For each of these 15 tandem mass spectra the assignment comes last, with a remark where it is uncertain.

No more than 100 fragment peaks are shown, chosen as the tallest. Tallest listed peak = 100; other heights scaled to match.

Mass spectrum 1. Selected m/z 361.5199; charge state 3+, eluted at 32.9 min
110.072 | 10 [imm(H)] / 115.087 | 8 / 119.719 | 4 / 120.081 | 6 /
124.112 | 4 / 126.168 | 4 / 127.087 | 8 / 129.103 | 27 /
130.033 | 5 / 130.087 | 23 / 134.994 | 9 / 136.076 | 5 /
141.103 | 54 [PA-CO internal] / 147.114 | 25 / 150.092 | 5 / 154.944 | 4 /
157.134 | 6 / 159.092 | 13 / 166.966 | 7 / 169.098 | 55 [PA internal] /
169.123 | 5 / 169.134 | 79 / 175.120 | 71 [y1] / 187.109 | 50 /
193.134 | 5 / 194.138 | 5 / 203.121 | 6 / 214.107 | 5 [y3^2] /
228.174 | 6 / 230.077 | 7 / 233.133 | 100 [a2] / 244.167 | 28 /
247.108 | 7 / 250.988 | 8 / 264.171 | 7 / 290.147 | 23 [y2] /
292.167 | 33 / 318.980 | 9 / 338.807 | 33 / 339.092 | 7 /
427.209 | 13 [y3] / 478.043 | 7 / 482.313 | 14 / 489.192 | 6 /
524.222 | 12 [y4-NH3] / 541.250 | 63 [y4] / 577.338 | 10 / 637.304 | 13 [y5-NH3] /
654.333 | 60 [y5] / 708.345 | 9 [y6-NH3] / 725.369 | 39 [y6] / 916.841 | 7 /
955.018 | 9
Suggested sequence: M[Oxidation]LPALNHDR
How sure: almost certain, 99%

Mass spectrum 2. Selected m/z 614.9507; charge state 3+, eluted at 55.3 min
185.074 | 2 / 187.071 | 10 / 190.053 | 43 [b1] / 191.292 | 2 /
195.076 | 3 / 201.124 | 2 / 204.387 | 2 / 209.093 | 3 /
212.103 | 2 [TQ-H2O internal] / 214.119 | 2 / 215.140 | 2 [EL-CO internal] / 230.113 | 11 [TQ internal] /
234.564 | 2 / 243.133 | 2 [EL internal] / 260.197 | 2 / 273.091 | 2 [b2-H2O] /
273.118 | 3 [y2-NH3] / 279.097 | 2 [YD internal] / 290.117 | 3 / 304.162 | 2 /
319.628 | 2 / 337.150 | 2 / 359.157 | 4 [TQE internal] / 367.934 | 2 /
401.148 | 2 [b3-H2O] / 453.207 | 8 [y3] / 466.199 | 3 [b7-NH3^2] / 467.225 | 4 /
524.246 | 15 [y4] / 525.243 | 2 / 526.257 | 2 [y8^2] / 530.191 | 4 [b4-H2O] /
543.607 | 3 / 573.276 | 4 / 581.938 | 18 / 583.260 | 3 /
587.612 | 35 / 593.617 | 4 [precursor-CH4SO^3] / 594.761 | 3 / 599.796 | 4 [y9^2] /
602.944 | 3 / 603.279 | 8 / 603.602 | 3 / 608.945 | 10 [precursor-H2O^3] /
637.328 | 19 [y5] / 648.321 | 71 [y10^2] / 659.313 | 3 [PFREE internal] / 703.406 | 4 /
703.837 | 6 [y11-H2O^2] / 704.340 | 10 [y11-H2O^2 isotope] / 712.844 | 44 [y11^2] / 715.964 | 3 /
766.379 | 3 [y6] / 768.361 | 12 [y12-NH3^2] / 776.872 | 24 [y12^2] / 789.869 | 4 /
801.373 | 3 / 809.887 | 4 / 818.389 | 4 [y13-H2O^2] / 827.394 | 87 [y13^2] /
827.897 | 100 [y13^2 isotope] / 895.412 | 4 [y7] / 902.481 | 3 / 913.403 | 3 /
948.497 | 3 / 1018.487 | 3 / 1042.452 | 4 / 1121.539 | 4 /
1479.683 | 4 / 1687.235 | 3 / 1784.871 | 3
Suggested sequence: [Acetyl]-M[Oxidation]TQEPFREELAYDR
How sure: almost certain, 99%

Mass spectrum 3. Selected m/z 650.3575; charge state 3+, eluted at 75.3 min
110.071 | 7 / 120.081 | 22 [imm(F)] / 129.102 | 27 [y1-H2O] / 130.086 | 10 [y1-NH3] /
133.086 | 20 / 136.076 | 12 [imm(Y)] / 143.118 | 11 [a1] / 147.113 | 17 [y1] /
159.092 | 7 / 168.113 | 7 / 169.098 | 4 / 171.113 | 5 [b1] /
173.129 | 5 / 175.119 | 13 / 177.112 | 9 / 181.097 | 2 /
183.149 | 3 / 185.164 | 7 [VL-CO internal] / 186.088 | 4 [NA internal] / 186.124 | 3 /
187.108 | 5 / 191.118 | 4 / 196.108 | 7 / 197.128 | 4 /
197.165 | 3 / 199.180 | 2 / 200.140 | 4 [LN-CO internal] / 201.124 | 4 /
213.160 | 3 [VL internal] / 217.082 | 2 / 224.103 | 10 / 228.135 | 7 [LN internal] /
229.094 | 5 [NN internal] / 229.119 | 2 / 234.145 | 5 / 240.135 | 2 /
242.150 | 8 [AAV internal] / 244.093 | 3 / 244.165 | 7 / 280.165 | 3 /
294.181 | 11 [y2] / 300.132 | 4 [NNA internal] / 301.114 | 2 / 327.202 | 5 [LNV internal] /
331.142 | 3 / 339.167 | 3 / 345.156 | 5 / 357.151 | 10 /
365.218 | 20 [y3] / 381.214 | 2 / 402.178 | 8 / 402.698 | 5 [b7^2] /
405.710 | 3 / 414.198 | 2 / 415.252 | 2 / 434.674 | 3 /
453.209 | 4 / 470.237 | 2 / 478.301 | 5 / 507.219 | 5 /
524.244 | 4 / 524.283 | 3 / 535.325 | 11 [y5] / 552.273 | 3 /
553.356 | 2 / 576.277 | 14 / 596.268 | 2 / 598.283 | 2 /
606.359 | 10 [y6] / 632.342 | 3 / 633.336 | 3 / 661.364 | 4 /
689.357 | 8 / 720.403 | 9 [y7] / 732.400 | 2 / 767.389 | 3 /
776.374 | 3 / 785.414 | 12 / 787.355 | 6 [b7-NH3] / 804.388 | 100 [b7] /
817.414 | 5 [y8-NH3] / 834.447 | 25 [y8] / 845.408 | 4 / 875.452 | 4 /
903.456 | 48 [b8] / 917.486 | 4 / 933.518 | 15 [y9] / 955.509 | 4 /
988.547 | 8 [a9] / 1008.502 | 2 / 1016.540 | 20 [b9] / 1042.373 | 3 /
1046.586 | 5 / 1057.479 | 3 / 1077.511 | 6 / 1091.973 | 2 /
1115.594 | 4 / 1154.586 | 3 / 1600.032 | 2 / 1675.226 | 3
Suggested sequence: [Acetyl]-KEYGGLNVLVNNAAVAFK
How sure: almost certain, 99%

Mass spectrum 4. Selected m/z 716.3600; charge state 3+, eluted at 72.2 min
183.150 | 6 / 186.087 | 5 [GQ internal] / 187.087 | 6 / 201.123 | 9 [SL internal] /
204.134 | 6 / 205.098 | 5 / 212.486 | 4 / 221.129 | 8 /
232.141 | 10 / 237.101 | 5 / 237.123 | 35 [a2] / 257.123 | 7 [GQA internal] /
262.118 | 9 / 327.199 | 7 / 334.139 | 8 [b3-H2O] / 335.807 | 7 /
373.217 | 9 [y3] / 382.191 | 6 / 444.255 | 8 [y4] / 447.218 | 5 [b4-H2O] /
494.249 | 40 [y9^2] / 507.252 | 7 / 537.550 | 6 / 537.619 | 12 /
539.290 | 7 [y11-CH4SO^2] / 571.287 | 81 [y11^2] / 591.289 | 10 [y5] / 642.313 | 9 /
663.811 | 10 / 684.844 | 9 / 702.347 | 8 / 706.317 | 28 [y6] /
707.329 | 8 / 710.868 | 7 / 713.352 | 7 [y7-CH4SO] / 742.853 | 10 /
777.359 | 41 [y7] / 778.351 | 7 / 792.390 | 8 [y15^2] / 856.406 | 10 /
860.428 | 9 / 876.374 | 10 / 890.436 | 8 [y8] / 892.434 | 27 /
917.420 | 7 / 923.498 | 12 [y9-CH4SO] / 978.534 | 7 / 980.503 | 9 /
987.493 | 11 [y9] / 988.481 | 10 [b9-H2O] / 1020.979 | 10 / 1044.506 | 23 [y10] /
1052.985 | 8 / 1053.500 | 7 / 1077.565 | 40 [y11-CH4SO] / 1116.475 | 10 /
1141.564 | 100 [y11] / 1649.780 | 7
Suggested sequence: TYSLVGQAWPGPLADM[Oxidation]APTR
How sure: almost certain, 99%

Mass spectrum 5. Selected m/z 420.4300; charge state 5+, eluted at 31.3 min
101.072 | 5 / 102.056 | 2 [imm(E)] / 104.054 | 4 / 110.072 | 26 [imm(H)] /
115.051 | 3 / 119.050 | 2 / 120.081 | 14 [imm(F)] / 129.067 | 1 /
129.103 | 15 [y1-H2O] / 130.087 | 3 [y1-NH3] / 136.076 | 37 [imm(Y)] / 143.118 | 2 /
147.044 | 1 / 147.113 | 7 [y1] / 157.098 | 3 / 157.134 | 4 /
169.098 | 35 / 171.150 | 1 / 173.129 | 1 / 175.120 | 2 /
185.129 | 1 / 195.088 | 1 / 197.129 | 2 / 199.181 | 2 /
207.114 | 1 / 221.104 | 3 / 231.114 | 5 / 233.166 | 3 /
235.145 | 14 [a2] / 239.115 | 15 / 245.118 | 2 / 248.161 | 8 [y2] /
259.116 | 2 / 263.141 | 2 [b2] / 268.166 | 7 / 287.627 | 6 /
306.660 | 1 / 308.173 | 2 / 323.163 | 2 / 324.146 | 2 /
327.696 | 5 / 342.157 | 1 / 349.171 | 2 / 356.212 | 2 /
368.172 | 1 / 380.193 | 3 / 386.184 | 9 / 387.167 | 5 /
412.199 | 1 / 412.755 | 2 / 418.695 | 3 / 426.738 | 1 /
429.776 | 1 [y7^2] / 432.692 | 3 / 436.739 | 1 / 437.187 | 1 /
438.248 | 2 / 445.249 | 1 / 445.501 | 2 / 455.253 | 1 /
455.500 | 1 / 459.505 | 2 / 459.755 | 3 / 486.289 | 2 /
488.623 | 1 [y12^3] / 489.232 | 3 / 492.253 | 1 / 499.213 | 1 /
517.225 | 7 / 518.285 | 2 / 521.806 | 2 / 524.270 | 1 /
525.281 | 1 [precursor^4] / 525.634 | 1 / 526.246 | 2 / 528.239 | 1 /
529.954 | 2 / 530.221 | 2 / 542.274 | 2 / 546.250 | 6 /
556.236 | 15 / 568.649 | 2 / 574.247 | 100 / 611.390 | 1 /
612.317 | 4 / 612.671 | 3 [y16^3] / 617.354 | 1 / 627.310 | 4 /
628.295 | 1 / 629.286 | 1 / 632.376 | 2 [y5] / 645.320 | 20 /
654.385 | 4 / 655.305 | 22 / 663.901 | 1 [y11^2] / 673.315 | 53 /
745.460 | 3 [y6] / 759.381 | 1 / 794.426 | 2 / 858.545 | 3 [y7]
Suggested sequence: YVGGQ[Deamidated]EHFAHLLILRDTK
How sure: about even, 50%
Other contenders: YVGGQEHFAHLLILRDTK isolated at M+1 - about even, 40%

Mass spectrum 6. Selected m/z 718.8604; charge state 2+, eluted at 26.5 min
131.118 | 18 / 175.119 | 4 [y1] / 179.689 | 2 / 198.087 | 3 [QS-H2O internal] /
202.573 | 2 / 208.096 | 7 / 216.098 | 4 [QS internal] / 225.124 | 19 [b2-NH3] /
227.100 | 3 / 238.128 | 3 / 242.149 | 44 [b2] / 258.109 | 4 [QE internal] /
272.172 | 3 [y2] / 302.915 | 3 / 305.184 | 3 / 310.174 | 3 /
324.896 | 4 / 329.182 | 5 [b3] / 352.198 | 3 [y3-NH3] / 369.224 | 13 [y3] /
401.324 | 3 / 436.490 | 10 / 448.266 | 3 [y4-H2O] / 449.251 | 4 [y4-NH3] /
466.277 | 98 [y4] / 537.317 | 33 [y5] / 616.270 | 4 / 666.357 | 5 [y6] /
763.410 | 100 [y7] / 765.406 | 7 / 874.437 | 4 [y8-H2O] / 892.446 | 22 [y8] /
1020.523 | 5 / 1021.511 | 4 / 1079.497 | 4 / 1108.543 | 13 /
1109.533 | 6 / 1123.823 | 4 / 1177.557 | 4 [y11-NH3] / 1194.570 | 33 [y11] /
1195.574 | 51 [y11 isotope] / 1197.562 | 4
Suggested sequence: LQSSQEPEAPPPR isolated at M+1
How sure: about even, 60%
Other contenders: LQSSQ[Deamidated]EPEAPPPR - less likely, 30%

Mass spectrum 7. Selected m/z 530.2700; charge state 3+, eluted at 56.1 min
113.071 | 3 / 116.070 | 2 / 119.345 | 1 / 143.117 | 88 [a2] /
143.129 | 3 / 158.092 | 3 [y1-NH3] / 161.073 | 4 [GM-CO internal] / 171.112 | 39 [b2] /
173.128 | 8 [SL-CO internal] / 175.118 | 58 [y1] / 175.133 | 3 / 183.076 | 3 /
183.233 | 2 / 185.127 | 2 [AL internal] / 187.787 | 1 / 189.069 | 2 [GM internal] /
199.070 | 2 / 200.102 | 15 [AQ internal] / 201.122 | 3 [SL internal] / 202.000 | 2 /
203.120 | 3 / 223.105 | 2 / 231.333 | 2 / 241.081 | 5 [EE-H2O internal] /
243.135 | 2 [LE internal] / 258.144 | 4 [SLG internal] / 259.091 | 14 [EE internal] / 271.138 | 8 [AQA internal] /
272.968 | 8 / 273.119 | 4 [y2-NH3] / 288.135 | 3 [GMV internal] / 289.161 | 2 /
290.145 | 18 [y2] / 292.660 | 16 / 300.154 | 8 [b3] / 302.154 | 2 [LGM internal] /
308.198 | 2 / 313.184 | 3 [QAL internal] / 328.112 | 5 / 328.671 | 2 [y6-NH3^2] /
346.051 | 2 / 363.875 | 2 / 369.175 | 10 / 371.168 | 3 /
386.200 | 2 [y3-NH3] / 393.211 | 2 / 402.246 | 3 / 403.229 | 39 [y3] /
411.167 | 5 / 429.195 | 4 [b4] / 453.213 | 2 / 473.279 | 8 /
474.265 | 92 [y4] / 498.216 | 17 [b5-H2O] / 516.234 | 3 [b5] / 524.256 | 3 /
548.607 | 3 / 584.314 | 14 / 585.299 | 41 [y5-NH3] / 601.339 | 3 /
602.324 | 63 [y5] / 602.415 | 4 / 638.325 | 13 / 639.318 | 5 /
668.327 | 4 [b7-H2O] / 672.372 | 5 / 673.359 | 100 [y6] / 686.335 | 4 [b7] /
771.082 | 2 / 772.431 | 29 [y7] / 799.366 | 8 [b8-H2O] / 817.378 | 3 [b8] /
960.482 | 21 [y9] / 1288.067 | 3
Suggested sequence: GLEESLGMVAQALN[Deamidated]R
How sure: almost certain, 99%

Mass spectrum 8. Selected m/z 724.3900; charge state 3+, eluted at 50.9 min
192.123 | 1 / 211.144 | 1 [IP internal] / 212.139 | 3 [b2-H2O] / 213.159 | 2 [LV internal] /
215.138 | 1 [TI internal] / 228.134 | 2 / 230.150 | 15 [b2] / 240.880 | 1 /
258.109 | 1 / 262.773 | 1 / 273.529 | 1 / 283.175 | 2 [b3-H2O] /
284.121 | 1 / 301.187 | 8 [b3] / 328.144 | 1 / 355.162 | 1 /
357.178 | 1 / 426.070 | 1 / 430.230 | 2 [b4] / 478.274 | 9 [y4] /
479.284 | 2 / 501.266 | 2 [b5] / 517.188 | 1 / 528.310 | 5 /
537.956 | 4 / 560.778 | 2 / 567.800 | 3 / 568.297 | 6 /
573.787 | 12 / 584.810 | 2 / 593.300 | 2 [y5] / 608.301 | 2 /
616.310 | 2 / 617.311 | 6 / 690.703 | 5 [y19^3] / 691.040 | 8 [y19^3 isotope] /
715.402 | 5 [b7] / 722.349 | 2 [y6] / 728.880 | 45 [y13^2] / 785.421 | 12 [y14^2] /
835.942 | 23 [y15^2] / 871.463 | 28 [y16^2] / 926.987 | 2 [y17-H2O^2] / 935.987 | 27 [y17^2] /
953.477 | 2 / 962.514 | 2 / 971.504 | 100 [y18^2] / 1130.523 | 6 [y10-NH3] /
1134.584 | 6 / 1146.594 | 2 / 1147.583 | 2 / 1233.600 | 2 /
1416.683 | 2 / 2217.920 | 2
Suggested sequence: TKAEATIPLVPGRDEDFVGR
How sure: highly likely, 90%

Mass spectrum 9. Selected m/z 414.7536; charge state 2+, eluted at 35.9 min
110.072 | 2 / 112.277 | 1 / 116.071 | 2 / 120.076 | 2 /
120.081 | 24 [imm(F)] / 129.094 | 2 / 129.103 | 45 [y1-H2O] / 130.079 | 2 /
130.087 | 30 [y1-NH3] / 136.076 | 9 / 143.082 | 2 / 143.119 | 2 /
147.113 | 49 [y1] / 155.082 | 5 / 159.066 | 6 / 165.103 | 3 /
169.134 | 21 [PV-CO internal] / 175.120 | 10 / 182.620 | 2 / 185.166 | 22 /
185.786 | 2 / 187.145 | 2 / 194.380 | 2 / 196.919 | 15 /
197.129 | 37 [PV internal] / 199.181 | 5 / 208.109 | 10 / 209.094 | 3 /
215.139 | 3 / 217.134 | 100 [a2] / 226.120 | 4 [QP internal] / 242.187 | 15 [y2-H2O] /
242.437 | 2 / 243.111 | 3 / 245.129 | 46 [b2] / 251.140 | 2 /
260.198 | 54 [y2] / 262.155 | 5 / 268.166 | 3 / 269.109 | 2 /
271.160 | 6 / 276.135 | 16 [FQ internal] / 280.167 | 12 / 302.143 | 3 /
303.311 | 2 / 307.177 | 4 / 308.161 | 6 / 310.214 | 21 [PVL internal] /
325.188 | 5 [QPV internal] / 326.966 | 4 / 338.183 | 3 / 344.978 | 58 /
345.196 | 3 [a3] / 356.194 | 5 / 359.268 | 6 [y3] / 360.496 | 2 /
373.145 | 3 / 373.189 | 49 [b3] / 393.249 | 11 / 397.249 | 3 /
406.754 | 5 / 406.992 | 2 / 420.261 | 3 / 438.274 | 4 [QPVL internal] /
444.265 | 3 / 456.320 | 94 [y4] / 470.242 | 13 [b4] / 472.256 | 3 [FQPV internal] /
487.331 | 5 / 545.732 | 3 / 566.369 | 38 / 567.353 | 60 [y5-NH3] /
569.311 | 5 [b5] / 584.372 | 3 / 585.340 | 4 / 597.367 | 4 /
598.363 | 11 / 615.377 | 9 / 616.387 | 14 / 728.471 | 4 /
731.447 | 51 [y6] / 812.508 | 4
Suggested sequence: PFQPVLK
How sure: almost certain, 99%

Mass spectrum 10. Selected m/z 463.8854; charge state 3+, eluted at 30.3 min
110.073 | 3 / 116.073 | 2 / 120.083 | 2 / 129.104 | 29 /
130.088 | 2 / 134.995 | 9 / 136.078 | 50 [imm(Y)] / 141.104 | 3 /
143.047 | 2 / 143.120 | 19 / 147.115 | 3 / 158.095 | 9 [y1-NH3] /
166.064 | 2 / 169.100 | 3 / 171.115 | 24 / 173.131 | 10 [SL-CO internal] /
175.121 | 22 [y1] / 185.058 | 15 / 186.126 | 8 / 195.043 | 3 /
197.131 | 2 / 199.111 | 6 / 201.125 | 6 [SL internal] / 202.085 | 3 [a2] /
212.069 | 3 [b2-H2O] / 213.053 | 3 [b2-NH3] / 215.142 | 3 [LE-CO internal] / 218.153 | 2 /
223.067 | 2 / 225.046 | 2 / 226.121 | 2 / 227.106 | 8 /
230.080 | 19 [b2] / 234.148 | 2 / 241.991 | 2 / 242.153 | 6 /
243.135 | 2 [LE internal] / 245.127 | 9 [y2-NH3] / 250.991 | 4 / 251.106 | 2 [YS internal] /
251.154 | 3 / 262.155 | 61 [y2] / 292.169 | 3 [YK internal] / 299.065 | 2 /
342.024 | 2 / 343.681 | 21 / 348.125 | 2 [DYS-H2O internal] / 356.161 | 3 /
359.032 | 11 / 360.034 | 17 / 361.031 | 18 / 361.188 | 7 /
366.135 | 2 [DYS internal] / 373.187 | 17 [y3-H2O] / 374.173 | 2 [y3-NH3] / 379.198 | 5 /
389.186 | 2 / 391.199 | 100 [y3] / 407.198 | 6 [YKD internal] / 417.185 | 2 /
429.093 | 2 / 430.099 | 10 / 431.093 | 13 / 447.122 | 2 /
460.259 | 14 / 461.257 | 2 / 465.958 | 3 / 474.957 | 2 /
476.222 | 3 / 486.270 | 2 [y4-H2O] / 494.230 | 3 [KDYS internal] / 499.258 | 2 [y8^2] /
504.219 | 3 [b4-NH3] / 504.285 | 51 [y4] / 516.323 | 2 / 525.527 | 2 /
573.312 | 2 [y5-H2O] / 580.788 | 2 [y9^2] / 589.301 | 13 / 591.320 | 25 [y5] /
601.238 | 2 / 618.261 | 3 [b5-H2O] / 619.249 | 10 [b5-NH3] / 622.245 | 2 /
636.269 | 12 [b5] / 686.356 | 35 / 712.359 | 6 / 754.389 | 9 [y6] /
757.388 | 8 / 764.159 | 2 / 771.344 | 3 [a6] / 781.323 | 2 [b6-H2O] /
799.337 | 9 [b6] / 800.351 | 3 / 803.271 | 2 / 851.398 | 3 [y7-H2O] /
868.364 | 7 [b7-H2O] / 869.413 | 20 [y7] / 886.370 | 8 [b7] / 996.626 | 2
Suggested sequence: N[Deamidated]NYKDYSLESR
How sure: more likely than not, 70%
Other contenders: NN[Deamidated]YKDYSLESR - less likely, 30%

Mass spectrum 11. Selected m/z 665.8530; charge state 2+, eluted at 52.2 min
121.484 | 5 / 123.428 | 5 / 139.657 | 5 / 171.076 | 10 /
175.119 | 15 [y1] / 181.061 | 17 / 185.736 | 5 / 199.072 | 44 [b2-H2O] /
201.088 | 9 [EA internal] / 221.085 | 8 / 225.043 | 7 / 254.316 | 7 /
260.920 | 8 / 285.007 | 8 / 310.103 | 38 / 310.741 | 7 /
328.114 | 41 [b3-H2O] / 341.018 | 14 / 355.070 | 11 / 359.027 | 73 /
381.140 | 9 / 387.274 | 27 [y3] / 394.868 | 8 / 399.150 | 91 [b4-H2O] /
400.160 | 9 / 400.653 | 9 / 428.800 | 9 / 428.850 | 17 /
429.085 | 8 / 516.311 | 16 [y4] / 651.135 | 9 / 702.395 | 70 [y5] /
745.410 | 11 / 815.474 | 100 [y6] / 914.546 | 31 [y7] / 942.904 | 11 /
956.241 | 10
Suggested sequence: [Acetyl]-SSEAVIWEVLR
How sure: almost certain, 99%

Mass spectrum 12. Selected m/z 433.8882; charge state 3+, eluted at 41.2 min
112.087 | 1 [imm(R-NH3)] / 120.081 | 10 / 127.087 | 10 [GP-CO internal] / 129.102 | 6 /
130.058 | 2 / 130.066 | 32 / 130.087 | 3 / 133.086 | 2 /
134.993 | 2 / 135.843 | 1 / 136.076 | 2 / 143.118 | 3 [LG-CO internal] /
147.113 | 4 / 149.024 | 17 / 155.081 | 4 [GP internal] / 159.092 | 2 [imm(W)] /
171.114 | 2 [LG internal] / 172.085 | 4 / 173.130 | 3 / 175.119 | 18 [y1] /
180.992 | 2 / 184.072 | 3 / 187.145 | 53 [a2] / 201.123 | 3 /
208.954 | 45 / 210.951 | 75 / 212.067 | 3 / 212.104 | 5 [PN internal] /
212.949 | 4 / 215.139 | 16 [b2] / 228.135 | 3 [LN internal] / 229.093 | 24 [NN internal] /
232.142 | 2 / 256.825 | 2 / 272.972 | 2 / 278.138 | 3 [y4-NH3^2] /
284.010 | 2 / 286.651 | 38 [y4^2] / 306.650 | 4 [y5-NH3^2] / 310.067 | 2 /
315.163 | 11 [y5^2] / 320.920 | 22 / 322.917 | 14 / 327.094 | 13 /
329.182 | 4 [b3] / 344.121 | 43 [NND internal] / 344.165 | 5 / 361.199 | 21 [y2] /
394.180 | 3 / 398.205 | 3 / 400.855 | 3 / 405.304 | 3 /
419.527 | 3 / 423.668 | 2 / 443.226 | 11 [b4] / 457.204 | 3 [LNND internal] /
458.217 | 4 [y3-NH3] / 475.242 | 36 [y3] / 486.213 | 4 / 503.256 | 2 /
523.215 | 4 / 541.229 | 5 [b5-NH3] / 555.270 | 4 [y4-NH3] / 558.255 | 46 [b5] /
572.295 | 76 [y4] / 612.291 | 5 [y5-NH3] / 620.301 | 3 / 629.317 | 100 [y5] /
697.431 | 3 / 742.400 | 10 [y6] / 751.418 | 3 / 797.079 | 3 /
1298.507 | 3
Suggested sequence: TLNNDLGPNWR
How sure: almost certain, 99%

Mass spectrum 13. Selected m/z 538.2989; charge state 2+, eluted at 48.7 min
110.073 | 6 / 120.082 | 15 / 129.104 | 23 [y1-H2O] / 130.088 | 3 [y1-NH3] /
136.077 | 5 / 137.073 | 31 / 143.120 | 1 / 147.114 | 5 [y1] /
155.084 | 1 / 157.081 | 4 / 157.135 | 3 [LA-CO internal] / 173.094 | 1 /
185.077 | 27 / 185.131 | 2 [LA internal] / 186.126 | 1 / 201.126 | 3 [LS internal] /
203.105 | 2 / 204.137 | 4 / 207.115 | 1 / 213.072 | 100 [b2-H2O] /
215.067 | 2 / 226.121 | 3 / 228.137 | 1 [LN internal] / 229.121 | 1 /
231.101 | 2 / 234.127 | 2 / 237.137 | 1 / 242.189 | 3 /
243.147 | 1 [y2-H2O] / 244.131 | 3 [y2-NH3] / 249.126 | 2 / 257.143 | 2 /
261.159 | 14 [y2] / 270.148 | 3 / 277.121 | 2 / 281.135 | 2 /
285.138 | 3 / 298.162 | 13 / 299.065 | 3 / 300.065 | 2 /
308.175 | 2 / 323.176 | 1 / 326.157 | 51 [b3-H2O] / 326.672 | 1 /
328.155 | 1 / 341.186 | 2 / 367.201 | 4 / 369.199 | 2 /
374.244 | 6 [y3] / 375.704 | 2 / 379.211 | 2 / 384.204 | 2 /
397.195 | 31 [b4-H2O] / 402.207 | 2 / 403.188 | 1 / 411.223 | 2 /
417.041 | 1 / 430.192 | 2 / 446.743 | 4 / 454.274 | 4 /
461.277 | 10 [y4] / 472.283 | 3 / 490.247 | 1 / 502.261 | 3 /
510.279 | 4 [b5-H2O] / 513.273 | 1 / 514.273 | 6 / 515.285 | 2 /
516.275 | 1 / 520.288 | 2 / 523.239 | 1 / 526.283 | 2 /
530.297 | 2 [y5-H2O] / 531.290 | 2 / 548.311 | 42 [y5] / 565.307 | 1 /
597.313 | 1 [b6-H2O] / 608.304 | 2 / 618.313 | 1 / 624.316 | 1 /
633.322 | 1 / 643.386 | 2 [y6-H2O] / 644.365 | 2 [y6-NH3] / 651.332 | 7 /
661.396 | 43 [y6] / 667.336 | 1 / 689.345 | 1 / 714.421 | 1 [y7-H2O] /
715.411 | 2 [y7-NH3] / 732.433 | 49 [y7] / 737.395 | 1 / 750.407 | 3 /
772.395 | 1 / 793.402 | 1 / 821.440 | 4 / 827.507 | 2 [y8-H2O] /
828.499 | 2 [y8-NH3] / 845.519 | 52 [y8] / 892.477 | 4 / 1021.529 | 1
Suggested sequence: [Acetyl]-MGLALSSLNK
How sure: almost certain, 99%

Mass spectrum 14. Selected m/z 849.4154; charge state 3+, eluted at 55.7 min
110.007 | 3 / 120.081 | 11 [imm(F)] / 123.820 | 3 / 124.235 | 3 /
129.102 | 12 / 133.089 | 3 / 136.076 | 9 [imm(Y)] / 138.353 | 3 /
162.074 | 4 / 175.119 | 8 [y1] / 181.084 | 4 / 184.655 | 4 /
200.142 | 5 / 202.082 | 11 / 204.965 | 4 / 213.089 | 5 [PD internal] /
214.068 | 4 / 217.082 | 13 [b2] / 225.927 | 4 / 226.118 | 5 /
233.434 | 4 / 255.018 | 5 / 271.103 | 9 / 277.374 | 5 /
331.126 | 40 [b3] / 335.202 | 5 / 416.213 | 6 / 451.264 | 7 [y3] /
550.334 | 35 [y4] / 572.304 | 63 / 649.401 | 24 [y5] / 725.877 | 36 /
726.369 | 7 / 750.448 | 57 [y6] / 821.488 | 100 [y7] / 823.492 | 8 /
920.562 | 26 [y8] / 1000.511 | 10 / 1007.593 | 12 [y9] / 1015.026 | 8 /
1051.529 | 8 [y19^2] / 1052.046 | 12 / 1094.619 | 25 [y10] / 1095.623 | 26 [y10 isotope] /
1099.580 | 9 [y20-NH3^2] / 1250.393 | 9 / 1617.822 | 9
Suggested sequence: SENLGQGDKPDYFSSVATVVYLR isolated at M+1
How sure: about even, 50%
Other contenders: SENLGQ[Deamidated]GDKPDYFSSVATVVYLR - less likely, 25%; SEN[Deamidated]LGQGDKPDYFSSVATVVYLR - less likely, 15%

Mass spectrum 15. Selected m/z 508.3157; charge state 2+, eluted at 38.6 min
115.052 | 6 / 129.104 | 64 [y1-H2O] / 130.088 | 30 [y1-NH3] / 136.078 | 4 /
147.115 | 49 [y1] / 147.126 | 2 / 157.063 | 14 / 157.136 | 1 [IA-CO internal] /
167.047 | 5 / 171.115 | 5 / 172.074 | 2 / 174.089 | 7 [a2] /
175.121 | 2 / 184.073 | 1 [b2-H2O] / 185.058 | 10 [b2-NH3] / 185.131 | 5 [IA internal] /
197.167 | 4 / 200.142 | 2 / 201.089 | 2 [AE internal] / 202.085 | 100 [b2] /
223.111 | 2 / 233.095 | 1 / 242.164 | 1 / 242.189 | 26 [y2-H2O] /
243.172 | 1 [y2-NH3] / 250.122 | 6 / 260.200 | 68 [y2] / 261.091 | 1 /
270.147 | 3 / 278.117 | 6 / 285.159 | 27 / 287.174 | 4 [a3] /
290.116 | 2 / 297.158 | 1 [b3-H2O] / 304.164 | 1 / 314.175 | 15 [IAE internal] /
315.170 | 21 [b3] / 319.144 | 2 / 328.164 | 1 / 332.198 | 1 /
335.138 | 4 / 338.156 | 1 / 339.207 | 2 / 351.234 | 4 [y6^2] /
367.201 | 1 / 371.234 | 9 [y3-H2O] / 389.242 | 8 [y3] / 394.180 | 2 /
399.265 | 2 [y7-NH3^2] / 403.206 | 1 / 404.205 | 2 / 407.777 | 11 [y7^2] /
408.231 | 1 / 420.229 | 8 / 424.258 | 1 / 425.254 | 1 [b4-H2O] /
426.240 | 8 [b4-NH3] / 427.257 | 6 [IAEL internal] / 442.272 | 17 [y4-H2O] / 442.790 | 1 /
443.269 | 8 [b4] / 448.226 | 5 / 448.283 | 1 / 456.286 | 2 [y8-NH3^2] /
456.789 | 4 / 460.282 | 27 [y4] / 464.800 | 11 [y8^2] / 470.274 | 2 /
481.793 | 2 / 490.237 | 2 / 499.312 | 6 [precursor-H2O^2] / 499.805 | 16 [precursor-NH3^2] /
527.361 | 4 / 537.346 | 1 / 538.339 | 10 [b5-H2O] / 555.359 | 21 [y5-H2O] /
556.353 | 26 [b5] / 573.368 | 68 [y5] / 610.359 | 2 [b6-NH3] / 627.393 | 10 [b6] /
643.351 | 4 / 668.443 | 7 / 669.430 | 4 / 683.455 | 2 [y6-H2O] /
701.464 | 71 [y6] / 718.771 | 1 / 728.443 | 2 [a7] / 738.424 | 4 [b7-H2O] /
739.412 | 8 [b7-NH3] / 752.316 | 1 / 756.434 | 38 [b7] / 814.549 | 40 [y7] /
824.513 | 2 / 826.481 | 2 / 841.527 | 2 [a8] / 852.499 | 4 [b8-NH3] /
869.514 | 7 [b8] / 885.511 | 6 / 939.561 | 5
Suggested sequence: SNLKIAELK
How sure: almost certain, 99%

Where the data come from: The sample was obtained from Homo sapiens. Peptides were generated by digestion with trypsin. MS2 fragmentation method: HCD.